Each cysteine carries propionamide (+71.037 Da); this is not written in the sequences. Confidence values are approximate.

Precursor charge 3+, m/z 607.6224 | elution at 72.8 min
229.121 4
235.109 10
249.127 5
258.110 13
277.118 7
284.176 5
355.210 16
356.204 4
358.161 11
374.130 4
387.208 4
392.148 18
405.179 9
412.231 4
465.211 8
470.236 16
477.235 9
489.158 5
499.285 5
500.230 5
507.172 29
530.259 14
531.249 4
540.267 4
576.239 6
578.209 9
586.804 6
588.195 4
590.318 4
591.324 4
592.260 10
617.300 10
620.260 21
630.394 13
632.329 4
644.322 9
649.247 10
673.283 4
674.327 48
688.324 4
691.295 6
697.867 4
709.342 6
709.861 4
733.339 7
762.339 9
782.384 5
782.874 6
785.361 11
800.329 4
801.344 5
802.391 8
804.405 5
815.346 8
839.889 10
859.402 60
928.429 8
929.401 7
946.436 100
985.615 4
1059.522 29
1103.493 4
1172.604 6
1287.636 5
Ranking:
1. AADFEDLLSGQGFN[Deamidated]AHK, probability 0.99
Modified residues: deamidation on N14
Molecular formula: C80H117N21O28
Calculated mass: 1819.8377 Da
Precursor mass error: +4.2 ppm
Matched intensity: 70%
Bonds covered: 14 of 16
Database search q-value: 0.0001
Protein match: Auxilin (DNAJC6, O75061)
Measured neutral mass: 1819.845 Da
Residues the ladder does not order: H16-K17
Fragment assignments: 284.176 is y2 | 355.210 is y3 | 470.236 is y4 | 617.300 is y5 | 674.327 is y6 | 802.391 is y7 | 859.402 is y8 | 946.436 is y9 | 1059.522 is y10 | 530.259 is y10 2+ | 1172.604 is y11 | 586.804 is y11 2+ | 1287.636 is y12 | 644.322 is y12 2+ | 782.384 is y14 2+ | 839.889 is y15 2+ | 258.110 is b3 | 405.179 is b4 | 649.247 is b6 | 762.339 is b7 | 785.361 is y7-NH3 | 928.429 is y9-H2O | 929.401 is y9-NH3 | 465.211 is y9-NH3 2+ | 229.121 is int. DL | 277.118 is int. FE | 358.161 is int. EDL | 392.148 is int. DFE | 507.172 is int. DFED

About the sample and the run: Species sampled: Homo sapiens. Sample details: material: cerebral cortex; clinical group: chronic traumatic encephalopathy; extract: sarkosyl-insoluble fraction. Enzymatic digestion was performed using trypsin. Acquisition was done on timsTOF Pro.